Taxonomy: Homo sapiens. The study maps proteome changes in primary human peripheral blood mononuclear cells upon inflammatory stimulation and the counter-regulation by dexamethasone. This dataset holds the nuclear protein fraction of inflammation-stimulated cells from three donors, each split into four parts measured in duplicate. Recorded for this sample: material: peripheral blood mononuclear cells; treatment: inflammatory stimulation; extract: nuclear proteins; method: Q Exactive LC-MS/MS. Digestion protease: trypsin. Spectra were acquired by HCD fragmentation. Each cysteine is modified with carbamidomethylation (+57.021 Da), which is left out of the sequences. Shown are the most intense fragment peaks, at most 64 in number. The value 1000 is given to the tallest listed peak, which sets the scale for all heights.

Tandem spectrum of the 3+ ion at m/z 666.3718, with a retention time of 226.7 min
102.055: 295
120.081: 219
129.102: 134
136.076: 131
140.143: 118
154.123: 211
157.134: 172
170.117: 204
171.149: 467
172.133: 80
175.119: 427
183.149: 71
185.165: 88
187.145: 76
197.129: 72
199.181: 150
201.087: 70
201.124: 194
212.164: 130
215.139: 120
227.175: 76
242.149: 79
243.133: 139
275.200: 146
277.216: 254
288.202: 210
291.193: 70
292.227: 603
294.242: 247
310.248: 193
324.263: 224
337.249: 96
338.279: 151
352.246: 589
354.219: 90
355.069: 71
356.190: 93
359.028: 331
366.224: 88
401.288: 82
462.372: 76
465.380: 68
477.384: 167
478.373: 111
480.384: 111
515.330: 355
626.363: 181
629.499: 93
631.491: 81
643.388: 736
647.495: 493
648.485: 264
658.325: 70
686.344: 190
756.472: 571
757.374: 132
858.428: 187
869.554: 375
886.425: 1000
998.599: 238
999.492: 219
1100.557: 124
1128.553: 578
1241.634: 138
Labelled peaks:
175.119  y1
288.202  y2
401.288  y3
515.330  y4
643.388  y5
756.472  y6
869.554  y7
998.599  y8
686.344  b6
886.425  b8
1128.553  b10
1241.634  b11
626.363  y5-NH3
201.124  a2
858.428  a8
1100.557  a10
187.145  int. LT-CO
197.129  int. LT-H2O
199.181  int. LL-CO
201.087  int. AE
215.139  int. LT
227.175  int. LL
242.149  int. LQ
243.133  int. EI
356.190  int. LQN
102.055  imm. E
Suggested sequence: DLTRAEAEIELLQNLLR
Certainty: 0.99
Monoisotopic mass: 1996.0953 Da
Precursor mass error: -0.9 ppm
Matched intensity: 49%
Bond coverage: 10 of 16
Source protein: Centriolin (CNTRL, Q7Z7A1)
Protein's organism: Homo sapiens
Precursor neutral mass: 1996.094 Da
Order not shown by the fragments: D1-E6, A7-E8